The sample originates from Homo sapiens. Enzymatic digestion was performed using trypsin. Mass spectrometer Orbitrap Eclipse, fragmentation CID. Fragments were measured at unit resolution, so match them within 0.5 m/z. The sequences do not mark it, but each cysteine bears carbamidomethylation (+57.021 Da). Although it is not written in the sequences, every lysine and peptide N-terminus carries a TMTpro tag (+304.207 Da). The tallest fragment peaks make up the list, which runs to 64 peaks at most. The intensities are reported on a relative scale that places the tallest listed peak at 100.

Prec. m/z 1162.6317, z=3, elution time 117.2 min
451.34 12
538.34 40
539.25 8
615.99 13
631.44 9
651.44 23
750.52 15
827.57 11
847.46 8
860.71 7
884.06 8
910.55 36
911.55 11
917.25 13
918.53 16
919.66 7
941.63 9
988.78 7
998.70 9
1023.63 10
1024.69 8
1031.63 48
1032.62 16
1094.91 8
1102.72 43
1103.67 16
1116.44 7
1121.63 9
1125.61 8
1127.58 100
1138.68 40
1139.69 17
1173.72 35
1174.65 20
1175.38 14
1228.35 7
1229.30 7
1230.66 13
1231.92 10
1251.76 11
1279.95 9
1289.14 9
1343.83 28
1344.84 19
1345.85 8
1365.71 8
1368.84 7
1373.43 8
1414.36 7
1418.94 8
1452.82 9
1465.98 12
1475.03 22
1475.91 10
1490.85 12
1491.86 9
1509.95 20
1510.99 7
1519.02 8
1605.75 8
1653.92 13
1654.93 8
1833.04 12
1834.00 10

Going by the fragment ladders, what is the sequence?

Precursor m/z 1162.6317, charge 3+, neutral mass 3484.873 Da.

We read the y series from the C-terminus, starting from water plus a proton (19.018):
y1 451.34: +432.32 = K(+304.21)
y2 538.34: +87.00 = S
y3 651.44: +113.10 = L/I
y4 750.52: +99.08 = V
y5 910.55: +160.03 = C(+57.02)
y6 1023.63: +113.08 = L/I
y7 1138.68: +115.05 = D
y8 1251.76: +113.08 = L/I
y9 1365.71: +113.95 = N
y10 1452.82: +87.11 = S
y? 1653.92: +201.10 = a gap consistent with N + S
MH+ exceeds the last y ion by 1831.96, corresponding to residues not identified by this step

b ions, from the N-terminus, starting at a proton (1.007):
b? 631.44: +630.43 = a mass that would fit Y + Y, after taking off the terminal +304.21
b? 847.46: +216.02 = a gap consistent with D + T, or E + S
b? 918.53: +71.07 = A
b? 1031.63: +113.10 = L/I
b? 1102.72: +71.09 = A
b? 1173.72: +71.00 = A
b? 1230.66: +56.94 = G
b? 1343.83: +113.17 = L/I
b? 1490.85: +147.02 = F
b? 1833.04: +342.19 = a gap consistent with R + W

These steps get as far as [630.43 Da][216.02 Da]ALAAGLF[342.19 Da][201.10 Da]SNLDLCVLSK, leaving the gaps open. L is written for L/I.

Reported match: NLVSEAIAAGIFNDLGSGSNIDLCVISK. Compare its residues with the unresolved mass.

- [+304.2071]-NLV: calculated 630.403, observed 630.43
- SE: calculated 216.075, observed 216.02
- NDL: calculated 342.154, observed 342.19
- GSG: calculated 201.075, observed 201.10
Calculated mass 3484.873 Da; observed 3484.873 Da.

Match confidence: 0.99
Peak annotations:
| m/z | ion |
|---|---|
| 451.34 | y1 |
| 538.34 | y2 |
| 539.25 | y2 iso1 |
| 615.99 | b10(2+) |
| 631.44 | b3 |
| 651.44 | y3 |
| 750.52 | y4 |
| 827.57 | y13(2+) |
| 847.46 | b5 |
| 860.71 | b14(2+) |
| 884.06 | y14(2+) |
| 910.55 | y5 |
| 911.55 | y5 iso1 |
| 917.25 | b15(2+) |
| 918.53 | b6 |
| 919.66 | b6 iso1 |
| 941.63 | y15(2+) |
| 998.70 | y16(2+) |
| 1023.63 | y6 |
| 1024.69 | y6 iso1 |
| 1031.63 | b7 |
| 1032.62 | b7 iso1 |
| 1102.72 | b8 |
| 1103.67 | b8 iso1 |
| 1121.63 | y7-NH3 |
| 1138.68 | y7 |
| 1139.69 | y7 iso1 |
| 1173.72 | b9 |
| 1228.35 | y21(2+) |
| 1230.66 | b10 |
| 1251.76 | y8 |
| 1279.95 | b23-H2O(2+) |
| 1289.14 | b23(2+) |
| 1343.83 | b11 |
| 1344.84 | b11 iso1 |
| 1365.71 | y9 |
| 1368.84 | b24(2+) |
| 1452.82 | y10 |
| 1465.98 | b26-H2O(2+) |
| 1475.03 | b26(2+) |
| 1490.85 | b12 |
| 1653.92 | y13 |
| 1654.93 | y13 iso1 |
| 1833.04 | b15 |
| 1834.00 | b15 iso1 |